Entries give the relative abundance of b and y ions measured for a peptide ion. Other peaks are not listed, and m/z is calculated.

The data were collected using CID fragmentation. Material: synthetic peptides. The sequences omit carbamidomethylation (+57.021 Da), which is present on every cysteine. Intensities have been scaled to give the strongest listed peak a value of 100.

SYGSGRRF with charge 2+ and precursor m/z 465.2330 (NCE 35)
251.103   43 "b2"
322.187   14 "y2"
340.185   14 "y6++"
382.694   100 "b7++"
608.279   14 "b6"

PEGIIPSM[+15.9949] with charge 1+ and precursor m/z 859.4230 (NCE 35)
253.085   4 "y2"
284.124   14 "b3"
350.138   100 "y3"
397.208   40 "b4"
463.222   21 "y4"
510.292   100 "b5"
607.345   7 "b6"
633.328   3 "y6"
694.377   21 "b7"

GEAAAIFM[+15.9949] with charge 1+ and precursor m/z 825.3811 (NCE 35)
258.108   5 "b3"
313.122   26 "y2"
329.146   4 "b4"
400.183   21 "b5"
426.206   24 "y3"
497.243   15 "y4"
513.267   100 "b6"
568.280   13 "y5"
639.317   14 "y6"
660.335   65 "b7"

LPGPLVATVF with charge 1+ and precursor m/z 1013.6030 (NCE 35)
365.218   10 "b4"
478.302   4 "b5"
577.371   22 "b6"
648.408   20 "b7"
746.445   4 "y7"
749.456   12 "b8"
803.466   9 "y8"
848.524   100 "b9"
900.519   11 "y9"

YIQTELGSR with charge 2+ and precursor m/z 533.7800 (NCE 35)
175.119   1 "y1"
262.151   6 "y2"
277.155   32 "b2"
319.172   24 "y3"
395.706   23 "y7++"
405.213   23 "b3"
432.257   32 "y4"
452.248   3 "y8++"
506.261   7 "b4"
561.299   14 "y5"
635.304   16 "b5"
662.347   48 "y6"
748.388   13 "b6"
790.405   100 "y7"
805.409   4 "b7"
892.441   1 "b8"
903.489   1 "y8"

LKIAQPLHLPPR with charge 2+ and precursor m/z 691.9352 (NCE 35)
242.186   8 "b2"
272.172   6 "y2"
326.213   2 "b6++"
355.270   12 "b3"
369.224   61 "y3"
382.755   3 "b7++"
415.256   3 "y7++"
426.307   6 "b4"
451.285   3 "b8++"
479.285   4 "y8++"
482.309   24 "y4"
507.827   3 "b9++"
514.804   9 "y9++"
554.366   19 "b5"
556.353   2 "b10++"
571.346   23 "y10++"
619.367   31 "y5"
635.393   23 "y11++"
651.419   10 "b6"
732.452   6 "y6"
764.503   40 "b7"
829.504   100 "y7"
901.562   17 "b8"
957.563   24 "y8"
1014.646   69 "b9"
1028.600   31 "y9"
1111.699   4 "b10"
1141.684   15 "y10"
1208.751   5 "b11"

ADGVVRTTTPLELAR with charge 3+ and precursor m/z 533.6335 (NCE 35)
187.071   4 "b2"
244.093   3 "b3"
246.156   2 "y2"
343.161   8 "b4"
349.713   63 "y6++"
350.193   26 "b7++"
359.240   5 "y3"
400.237   10 "y7++"
400.717   12 "b8++"
442.230   22 "b5"
451.241   15 "b9++"
488.283   14 "y4"
499.767   2 "b10++"
501.285   2 "y9++"
556.309   4 "b11++"
579.336   10 "y10++"
598.331   2 "b6"
601.367   6 "y5"
620.830   4 "b12++"
628.870   100 "y11++"
677.372   2 "b13++"
678.404   3 "y12++"
698.420   50 "y6"
699.378   18 "b7"
706.915   51 "y13++"
764.428   5 "y14++"
799.467   11 "y7"
800.426   10 "b8"
901.474   21 "b9"

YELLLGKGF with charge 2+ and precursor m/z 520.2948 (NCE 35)
166.086   5 "y1"
223.108   11 "y2"
293.113   77 "b2"
351.203   12 "y3"
374.242   3 "y7++"
406.197   59 "b3"
408.224   100 "y4"
409.245   15 "b7++"
632.365   47 "b5"
634.392   49 "y6"
689.387   5 "b6"
747.476   96 "y7"
817.482   16 "b7"
874.503   9 "b8"
876.519   3 "y8"

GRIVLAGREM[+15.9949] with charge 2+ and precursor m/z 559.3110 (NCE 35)
166.053   14 "y1"
214.130   22 "b2"
295.096   4 "y2"
327.214   9 "b3"
334.216   1 "b7++"
346.673   2 "y6++"
412.267   37 "b8++"
426.282   19 "b4"
451.197   3 "y3"
452.750   2 "y8++"
476.788   100 "b9++"
508.218   26 "y4"
530.800   14 "y9++"
539.366   32 "b5"
579.255   27 "y5"
610.404   29 "b6"
667.425   11 "b7"
692.340   34 "y6"
791.408   24 "y7"
823.526   5 "b8"
904.492   43 "y8"
952.569   47 "b9"

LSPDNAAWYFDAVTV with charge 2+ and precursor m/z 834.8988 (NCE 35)
318.202   1 "y3"
413.203   1 "b4"
504.266   6 "y5"
527.246   4 "b5"
598.283   6 "b6"
651.335   36 "y6"
669.320   24 "b7"
814.398   100 "y7"
855.400   62 "b8"
1000.477   33 "y8"
1018.463   33 "b9"
1071.515   9 "y9"
1142.552   4 "y10"
1165.531   12 "b10"
1256.595   6 "y11"
1280.558   2 "b11"
1351.595   5 "b12"
1450.664   34 "b13"

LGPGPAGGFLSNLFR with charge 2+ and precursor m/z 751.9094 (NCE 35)
493.277   2 "b6"
549.314   1 "y4"
589.819   5 "y11++"
636.346   4 "y5"
666.857   100 "y13++"
695.367   13 "y14++"
867.472   1 "b10"
896.499   2 "y7"
953.520   5 "y8"
954.504   2 "b11"
1010.542   9 "y9"
1178.632   8 "y11"
1235.653   2 "y12"

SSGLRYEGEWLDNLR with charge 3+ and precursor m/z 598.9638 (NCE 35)
175.071   2 "b2"
288.203   4 "y2"
315.682   6 "y5++"
345.177   1 "b4"
397.196   3 "b7++"
402.246   12 "y3"
408.722   32 "y6++"
425.706   1 "b8++"
473.243   2 "y7++"
490.228   26 "b9++"
501.278   2 "b5"
501.754   5 "y8++"
517.273   100 "y4"
566.275   3 "y9++"
583.267   41 "b10++"
630.357   74 "y5"
639.809   76 "b11++"
647.807   2 "y10++"
664.341   2 "b6"
697.323   12 "b12++"
725.857   9 "y11++"
754.344   5 "b13++"
782.399   4 "y12++"
793.384   9 "b7"
810.886   57 "b14++"
816.436   27 "y6"
850.405   4 "b8"
854.426   3 "y14++"
979.448   33 "b9"
1002.500   3 "y8"
1165.527   8 "b10"

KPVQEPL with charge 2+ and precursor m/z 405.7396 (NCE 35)
132.102   3 "y1"
226.155   26 "b2"
227.145   5 "b4++"
229.155   90 "y2"
325.223   19 "b3"
340.192   49 "b6++"
358.197   20 "y3"
453.282   26 "b4"
486.256   10 "y4"
582.325   100 "b5"
585.324   14 "y5"
679.377   7 "b6"

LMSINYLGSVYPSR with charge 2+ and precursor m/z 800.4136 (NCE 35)
245.132   3 "b2"
262.151   2 "y2"
332.164   3 "b3"
359.204   63 "y3"
383.198   1 "y7++"
445.248   3 "b4"
521.272   2 "y9++"
522.267   100 "y4"
559.291   4 "b5"
578.293   2 "y10++"
621.336   14 "y5"
634.835   2 "y11++"
678.351   9 "y12++"
708.367   26 "y6"
722.354   12 "b6"
743.872   8 "y13++"
765.389   91 "y7"
835.438   9 "b7"
878.473   53 "y8"
892.460   5 "b8"
979.492   5 "b9"
1041.536   22 "y9"
1078.560   17 "b10"
1155.579   37 "y10"
1241.623   22 "b11"
1268.663   5 "y11"
1338.676   2 "b12"
1355.695   16 "y12"
1425.708   2 "b13"